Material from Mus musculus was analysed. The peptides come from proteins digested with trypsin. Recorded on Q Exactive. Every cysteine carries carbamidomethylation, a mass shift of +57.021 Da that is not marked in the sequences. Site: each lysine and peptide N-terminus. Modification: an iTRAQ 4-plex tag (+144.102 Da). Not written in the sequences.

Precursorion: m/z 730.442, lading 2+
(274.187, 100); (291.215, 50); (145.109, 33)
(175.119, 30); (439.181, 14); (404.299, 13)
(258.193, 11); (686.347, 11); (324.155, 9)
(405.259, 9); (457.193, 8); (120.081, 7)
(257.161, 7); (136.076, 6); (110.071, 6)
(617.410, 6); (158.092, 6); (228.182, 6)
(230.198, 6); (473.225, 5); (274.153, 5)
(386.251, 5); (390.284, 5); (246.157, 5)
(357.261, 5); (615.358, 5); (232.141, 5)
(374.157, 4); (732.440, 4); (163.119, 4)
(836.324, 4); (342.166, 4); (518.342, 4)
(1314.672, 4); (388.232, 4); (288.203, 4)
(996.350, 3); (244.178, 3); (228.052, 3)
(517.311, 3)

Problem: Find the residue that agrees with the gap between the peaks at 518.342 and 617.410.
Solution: The spacing comes out at 99.068. That corresponds to valine (V), residue mass 99.068.

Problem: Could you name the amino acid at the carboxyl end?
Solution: That is lysine (K).

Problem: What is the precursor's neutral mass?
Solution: 1458.869 Da, calculated as (m/z − 1.00728) × 2.

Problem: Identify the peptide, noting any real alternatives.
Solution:
1. IQTQIDVINK (prob. 0.99)

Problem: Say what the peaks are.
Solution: 145.109 -> intact tag, 230.198 -> a1, 258.193 -> b1, 274.187 -> y1-NH3, 291.215 -> y1, 386.251 -> b2, 388.232 -> y2-NH3, 405.259 -> y2, 518.342 -> y3, 615.358 -> b4, 617.410 -> y4, 732.440 -> y5

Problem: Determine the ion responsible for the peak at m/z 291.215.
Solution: The peak at m/z 291.215 comes from y1, that is, the last residue (K), charge 1+.